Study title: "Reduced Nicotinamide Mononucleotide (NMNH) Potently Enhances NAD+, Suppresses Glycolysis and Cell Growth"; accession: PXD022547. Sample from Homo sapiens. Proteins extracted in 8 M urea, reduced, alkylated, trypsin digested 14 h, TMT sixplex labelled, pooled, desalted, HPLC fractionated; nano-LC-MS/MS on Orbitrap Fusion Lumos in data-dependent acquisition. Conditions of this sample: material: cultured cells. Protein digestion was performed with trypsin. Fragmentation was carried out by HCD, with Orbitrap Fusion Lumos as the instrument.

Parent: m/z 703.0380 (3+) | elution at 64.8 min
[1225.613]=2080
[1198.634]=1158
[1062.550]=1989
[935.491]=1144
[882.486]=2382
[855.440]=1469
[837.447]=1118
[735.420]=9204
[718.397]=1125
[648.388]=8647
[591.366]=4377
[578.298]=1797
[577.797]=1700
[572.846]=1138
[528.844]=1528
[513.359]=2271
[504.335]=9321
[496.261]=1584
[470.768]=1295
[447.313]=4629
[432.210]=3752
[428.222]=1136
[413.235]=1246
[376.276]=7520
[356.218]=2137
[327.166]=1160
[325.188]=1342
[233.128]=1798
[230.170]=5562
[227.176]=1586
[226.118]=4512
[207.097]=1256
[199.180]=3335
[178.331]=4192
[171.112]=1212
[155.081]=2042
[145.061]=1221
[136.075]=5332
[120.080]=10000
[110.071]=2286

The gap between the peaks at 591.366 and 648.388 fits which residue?
Subtraction gives 57.022, which matches the residue mass of glycine (G) (57.021).

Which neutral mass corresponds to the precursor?
In daltons, 2106.092, from (m/z − 1.00728) × 3.

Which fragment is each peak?
| m/z | ion |
|---|---|
| 376.276 | y1 |
| 447.313 | y2 |
| 504.335 | y3 |
| 591.366 | y4 |
| 648.388 | y5 |
| 735.420 | y6 |
| 882.486 | y7 |
| 855.440 | b8 |
| 428.222 | b8^2 |
| 577.797 | b11^2 |
| 1225.613 | b12 |
| 718.397 | y6-NH3 |
| 233.128 | a2 |
| 145.061 | internal SG |
| 171.112 | internal GI |
| 110.071 | imm. H |
| 120.080 | imm. F |
| 136.075 | imm. Y |
| 230.170 | cleaved tag |
| 578.298 | b11^2 isotope |

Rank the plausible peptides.
YPSLSLHGIEGAFSGSGAK[TMT6plex] (0.99)

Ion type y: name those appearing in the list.
y1, y2, y3, y4, y5, y6 and y7.